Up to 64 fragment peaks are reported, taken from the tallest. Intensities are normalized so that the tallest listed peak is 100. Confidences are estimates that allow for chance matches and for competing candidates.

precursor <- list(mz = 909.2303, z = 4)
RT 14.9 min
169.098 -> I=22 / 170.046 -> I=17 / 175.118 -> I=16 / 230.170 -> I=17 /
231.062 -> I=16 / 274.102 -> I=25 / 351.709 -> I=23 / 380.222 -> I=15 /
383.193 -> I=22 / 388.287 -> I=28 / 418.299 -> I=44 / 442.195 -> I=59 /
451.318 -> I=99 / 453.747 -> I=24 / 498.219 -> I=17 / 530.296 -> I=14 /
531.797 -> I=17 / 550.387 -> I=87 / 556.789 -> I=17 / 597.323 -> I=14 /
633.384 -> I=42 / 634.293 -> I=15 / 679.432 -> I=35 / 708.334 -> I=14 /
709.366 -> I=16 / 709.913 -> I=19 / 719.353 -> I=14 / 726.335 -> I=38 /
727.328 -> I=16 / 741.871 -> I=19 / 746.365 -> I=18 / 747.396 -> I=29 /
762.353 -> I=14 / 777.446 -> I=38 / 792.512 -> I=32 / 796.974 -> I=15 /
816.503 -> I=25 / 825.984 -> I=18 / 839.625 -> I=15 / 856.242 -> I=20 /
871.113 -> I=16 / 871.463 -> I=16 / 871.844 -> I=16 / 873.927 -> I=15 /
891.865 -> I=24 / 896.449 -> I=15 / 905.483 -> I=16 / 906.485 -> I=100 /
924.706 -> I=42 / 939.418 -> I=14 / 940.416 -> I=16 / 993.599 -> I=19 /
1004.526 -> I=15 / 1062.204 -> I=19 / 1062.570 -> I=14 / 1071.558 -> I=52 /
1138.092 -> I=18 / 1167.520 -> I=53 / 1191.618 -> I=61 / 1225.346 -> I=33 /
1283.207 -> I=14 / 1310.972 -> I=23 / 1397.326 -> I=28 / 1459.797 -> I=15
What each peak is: 274.10 -> int(SGE), 383.19 -> int(VGEP), 418.30 -> b1, 442.20 -> int(PAGTD), 451.32 -> y1, 498.22 -> int(PGLDD), 550.39 -> y2, 633.38 -> b3, 679.43 -> y3, 777.45 -> b5, 792.51 -> y4, 906.49 -> b6, 993.60 -> y6, 1062.57 -> b8, 1138.09 -> y19 2+, 1191.62 -> b9
Proposed peptides:
1) (+304.21)-LSQSGEVGEPAGTDPGLDDLDVALSNLEVK(+304.21) (confidence 0.90)
PTMs: a TMTpro tag on the N-terminus and a TMTpro tag on K30 | Chemical formula: C144[13C]14H259N35[15N]4O57 | Precursor mass error: +0.1 ppm | Intensity explained: 42% | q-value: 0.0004 | Source protein: Fermitin family homolog 3 (FERMT3, Q86UX7) | Protein positions: 304-333 | Observed mass: 3632.892 Da

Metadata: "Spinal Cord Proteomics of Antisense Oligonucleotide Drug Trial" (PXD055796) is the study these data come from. Sample source (organism): Homo sapiens. Conditions of this sample: run type: fraction series; material: spinal cord tissue; extract: high-pH reversed-phase peptide fraction; fraction: 60. Peptides were produced with trypsin as the protease. Instrument = Orbitrap Astral; fragmentation = HCD.